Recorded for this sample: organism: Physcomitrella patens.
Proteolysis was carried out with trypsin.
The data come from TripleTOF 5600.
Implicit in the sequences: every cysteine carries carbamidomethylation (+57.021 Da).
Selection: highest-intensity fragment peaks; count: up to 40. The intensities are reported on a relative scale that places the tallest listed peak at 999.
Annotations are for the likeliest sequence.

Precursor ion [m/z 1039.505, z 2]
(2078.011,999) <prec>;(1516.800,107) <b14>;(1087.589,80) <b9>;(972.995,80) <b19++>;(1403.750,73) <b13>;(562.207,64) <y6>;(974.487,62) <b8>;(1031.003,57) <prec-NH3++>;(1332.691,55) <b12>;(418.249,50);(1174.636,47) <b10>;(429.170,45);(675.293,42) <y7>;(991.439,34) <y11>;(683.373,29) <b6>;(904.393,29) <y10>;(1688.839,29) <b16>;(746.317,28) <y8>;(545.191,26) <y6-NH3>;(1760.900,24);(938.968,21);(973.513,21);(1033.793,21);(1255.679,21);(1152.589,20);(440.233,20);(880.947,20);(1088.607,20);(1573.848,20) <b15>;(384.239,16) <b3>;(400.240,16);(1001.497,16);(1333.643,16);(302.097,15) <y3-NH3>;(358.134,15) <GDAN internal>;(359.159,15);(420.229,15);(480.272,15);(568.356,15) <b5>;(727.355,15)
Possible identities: {"RVQLADQYLSSAALGDANAD": "fairly high"}
Modifications: none | Intensity explained: 83% | Bond coverage: 12 of 19 | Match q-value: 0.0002 | Cleavage: one end was not made by the enzyme | Residues whose order the peaks leave open: R1-Q3, L4-A5, Q7-Y8, S11-A12, A17-A19